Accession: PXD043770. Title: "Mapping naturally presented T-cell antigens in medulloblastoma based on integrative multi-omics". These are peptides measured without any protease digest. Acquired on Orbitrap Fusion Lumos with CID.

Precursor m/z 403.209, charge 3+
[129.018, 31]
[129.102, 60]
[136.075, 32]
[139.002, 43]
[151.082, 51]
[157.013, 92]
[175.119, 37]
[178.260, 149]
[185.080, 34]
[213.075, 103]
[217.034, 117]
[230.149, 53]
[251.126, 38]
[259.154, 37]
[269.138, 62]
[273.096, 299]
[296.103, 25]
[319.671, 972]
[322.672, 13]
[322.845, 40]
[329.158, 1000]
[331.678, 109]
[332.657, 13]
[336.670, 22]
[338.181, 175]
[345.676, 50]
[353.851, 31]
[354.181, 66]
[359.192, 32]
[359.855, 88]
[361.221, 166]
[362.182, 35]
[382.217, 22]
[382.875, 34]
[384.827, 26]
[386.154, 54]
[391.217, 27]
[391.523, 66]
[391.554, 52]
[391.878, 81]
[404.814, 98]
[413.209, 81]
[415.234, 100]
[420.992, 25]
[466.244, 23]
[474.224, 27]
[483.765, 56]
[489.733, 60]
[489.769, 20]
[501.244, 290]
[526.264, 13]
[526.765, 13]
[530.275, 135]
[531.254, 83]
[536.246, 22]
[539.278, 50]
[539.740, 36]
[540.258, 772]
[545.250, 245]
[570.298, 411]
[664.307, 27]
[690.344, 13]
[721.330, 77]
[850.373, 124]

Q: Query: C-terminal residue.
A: Arginine (R).

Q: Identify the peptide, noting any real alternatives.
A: KTKEGYYYR, near certain

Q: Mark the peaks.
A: 540.258 y8^2, 501.244 y3, 338.181 y2, 850.373 y6, 531.254 y8-H2O^2, 721.330 y5, 489.733 y7^2, 230.149 b2, 345.676 b6-NH3^2, 251.126 y3^2, 175.119 y1, 359.192 internal TKE, 136.075 immonium Y, 664.307 y4, 332.657 y4^2, 690.344 b6-NH3